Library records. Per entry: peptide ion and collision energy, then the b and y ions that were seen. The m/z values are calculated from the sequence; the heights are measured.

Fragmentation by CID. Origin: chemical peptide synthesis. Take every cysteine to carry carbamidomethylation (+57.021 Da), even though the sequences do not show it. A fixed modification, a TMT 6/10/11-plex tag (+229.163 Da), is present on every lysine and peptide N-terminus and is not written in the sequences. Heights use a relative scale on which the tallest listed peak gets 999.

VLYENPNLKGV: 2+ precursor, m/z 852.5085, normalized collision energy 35
329.239 / 340 "b1"
442.323 / 480 "b2"
532.366 / 220 "y3"
605.386 / 410 "b3"
645.450 / 140 "y4"
734.429 / 799 "b4"
759.493 / 80 "y5"
765.458 / 999 "b9++"
793.969 / 490 "b10++"
856.545 / 250 "y6"
945.524 / 70 "b6"
970.588 / 659 "y7"
1059.567 / 150 "b7"
1099.631 / 460 "y8"
1172.651 / 180 "b8"
1262.694 / 450 "y9"
1375.778 / 549 "y10"

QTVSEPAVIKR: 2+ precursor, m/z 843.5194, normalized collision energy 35
358.229 / 190 "b1"
456.813 / 50 "y6++"
459.276 / 190 "b2"
532.377 / 60 "y2"
558.345 / 180 "b3"
564.851 / 30 "y8++"
614.385 / 10 "y9++"
645.377 / 220 "b4"
664.909 / 50 "y10++"
744.529 / 70 "y4"
756.464 / 450 "b10++"
774.419 / 629 "b5"
815.566 / 50 "y5"
871.472 / 20 "b6"
912.619 / 999 "y6"
942.509 / 40 "b7"
1041.578 / 200 "b8"
1128.694 / 470 "y8"
1154.662 / 70 "b9"
1227.762 / 180 "y9"
1328.810 / 280 "y10"
1511.920 / 130 "b10"

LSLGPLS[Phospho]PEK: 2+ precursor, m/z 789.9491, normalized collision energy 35
343.254 / 130 "b1"
376.276 / 250 "y1"
430.286 / 110 "b2"
490.257 / 30 "y6++"
505.318 / 30 "y2"
543.370 / 190 "b3"
575.310 / 10 "y8++"
600.392 / 190 "b4"
602.371 / 999 "y3"
618.826 / 40 "y9++"
697.445 / 50 "b5"
769.369 / 80 "y4"
810.529 / 80 "b6"
882.453 / 70 "y5"
977.527 / 20 "b7"
979.506 / 60 "y6"
1036.528 / 90 "y7"
1149.612 / 30 "y8"
1203.622 / 90 "b9"
1236.644 / 50 "y9"

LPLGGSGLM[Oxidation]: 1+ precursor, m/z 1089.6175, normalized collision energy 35
343.254 / 80 "b1"
423.191 / 20 "y4"
440.307 / 30 "b2"
480.212 / 20 "y5"
537.234 / 60 "y6"
553.391 / 130 "b3"
610.413 / 80 "b4"
667.434 / 90 "b5"
747.371 / 999 "y8"
754.466 / 150 "b6"
811.488 / 150 "b7"
924.572 / 919 "b8"